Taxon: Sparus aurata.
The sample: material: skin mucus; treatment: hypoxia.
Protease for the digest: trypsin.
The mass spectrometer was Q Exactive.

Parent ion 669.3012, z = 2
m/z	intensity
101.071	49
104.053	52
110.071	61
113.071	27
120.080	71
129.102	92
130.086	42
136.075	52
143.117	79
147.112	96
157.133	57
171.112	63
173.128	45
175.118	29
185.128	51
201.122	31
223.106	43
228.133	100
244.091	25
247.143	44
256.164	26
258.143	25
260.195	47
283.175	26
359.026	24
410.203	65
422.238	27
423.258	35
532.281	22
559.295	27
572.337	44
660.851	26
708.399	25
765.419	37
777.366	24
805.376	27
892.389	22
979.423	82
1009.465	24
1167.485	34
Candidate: VAGMSDSMHGAFK (99%)
PTMs: none | Formula: C56H88N16O18S2 | Precursor mass error: -1.9 ppm | Organism: Sparus aurata | Observed mass: 1336.588 Da | Residues the ladder does not order: V1-A2, S7-M8, G10-F12
Assigned peaks:
101.071	49	?
104.053	52	M immonium
110.071	61	H immonium
113.071	27	?
120.080	71	F immonium
129.102	92	y1-H2O
130.086	42	y1-NH3
136.075	52	?
143.117	79	a2
147.112	96	y1
157.133	57	?
171.112	63	b2
173.128	45	?
175.118	29	?
185.128	51	?
201.122	31	?
223.106	43	?
228.133	100	b3
244.091	25	?
247.143	44	?
256.164	26	?
258.143	25	?
260.195	47	?
283.175	26	?
359.026	24	?
410.203	65	?
422.238	27	y4
423.258	35	?
532.281	22	?
559.295	27	y5
572.337	44	?
660.851	26	?
708.399	25	?
765.419	37	?
777.366	24	y7
805.376	27	?
892.389	22	y8
979.423	82	y9
1009.465	24	?
1167.485	34	y11